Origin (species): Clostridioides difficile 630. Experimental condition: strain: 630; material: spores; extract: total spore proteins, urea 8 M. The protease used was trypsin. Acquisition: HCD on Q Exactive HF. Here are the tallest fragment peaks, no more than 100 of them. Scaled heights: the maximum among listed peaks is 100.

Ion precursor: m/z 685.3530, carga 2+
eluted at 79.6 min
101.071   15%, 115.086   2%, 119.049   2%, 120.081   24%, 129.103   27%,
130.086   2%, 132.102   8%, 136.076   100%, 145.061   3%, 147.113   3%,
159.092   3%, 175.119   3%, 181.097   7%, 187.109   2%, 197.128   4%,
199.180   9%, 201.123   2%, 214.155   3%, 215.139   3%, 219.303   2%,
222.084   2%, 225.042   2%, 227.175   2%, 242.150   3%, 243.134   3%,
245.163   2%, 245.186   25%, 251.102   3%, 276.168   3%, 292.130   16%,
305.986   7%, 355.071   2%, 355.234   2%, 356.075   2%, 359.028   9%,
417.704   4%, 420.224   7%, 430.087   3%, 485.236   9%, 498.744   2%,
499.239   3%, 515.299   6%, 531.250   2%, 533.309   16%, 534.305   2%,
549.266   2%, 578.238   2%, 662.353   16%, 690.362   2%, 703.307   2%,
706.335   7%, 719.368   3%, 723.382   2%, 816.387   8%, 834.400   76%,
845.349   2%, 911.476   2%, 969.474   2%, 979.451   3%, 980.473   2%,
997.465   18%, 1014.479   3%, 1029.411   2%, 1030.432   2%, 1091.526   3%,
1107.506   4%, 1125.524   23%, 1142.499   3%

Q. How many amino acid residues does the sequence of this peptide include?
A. 12 residues in total.

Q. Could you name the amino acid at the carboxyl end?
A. L/I = leucine or isoleucine.

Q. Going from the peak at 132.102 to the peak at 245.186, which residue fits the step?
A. The gap comes to 113.084. The residue that fits is leucine or isoleucine (L/I), residue mass 113.084.

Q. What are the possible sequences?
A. SGFKIEGDYQLL
How sure: very strong
Alternative assignments: none

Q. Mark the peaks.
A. immonium Q at 101.071, immonium F at 120.081, y1 at 132.102, immonium Y at 136.076, b2 at 145.061, internal QL-CO at 214.155, internal IE-CO at 215.139, y2-H2O at 227.175, internal QL at 242.150, internal IE at 243.134, y2 at 245.186, b3 at 292.130, y3-H2O at 355.234, b8++ at 417.704, b4 at 420.224, b9++ at 499.239, b5-H2O at 515.299, b5 at 533.309, b6 at 662.353, b7 at 719.368, b8-H2O at 816.387, b8 at 834.400, a9 at 969.474, b9-H2O at 979.451, b9 at 997.465, b10-H2O at 1107.506, b10 at 1125.524

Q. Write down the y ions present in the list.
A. y1 and y2.

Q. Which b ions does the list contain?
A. b2, b3, b4, b5, b6, b7, b8, b9 and b10.

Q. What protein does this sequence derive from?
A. Stage IV sporulation protein A (spoIVA, Q182W3), residues 325 to 336.

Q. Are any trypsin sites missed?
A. The chain stayed uncut after K4, which makes 1.